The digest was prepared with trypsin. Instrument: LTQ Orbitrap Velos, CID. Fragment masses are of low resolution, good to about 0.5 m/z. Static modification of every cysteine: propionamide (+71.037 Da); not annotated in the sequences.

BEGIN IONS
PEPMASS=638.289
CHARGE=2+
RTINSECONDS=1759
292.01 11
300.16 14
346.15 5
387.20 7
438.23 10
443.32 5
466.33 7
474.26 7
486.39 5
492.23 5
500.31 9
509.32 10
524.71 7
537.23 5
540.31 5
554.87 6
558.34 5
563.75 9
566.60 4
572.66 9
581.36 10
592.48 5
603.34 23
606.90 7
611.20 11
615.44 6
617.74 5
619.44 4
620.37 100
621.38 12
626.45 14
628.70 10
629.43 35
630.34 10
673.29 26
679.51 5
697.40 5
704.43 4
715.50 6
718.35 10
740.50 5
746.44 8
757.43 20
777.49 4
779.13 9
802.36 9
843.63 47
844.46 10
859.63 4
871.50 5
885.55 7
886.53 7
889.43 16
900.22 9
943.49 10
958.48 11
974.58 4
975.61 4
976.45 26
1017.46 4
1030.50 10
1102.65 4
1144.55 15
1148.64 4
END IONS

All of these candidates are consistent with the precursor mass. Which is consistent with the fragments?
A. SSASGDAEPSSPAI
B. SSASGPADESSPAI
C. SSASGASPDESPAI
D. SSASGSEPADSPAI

(B)
Counting the matched b and y ions gives 10 for A, 14 for B, 8 for C and 8 for D.

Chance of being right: 0.99
Fragment annotation: y3+ at 300.16, y4+ at 387.20, y5+ at 474.26, b7-H2O+ at 540.31, b7+ at 558.34, y6+ at 603.34, precursor-H2O++ at 629.43, b8+ at 673.29, y7+ at 718.35, b9+ at 802.36, b10-H2O+ at 871.50, y9+ at 886.53, b10+ at 889.43, y10+ at 943.49, b11-H2O+ at 958.48, b11+ at 976.45, y11+ at 1030.50, b13+ at 1144.55